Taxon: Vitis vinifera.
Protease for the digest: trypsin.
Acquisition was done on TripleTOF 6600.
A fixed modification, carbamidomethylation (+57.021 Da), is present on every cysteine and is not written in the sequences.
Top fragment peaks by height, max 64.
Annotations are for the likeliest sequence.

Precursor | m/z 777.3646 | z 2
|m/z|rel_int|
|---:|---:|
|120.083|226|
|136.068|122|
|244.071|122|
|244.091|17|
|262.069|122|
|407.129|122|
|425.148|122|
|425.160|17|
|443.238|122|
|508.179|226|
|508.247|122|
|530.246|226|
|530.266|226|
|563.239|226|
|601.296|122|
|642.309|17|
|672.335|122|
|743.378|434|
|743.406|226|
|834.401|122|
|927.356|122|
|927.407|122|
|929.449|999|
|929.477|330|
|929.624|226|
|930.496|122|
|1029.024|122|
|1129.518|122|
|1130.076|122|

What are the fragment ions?
y5+ 443.238; y6+ 530.266; y7+ 601.296; y8+ 672.335; y9+ 743.378; y10+ 929.449; b3+ 425.148; b2-H2O+ 244.071; b3-H2O+ 407.129; b4-H2O+ 508.179

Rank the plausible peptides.
CTYTVWAAASPGGGR
Estimated confidence: high
Close rivals: none in contention

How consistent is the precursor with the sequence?
Calculated m/z: 777.3619; error: +3.5 ppm.

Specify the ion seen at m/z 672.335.
Assignment for m/z 672.335: y8+, i.e. the last 8 residues (AASPGGGR), charge 1+.

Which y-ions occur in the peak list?
y5, y6, y7, y8, y9 and y10.

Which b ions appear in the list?
b3.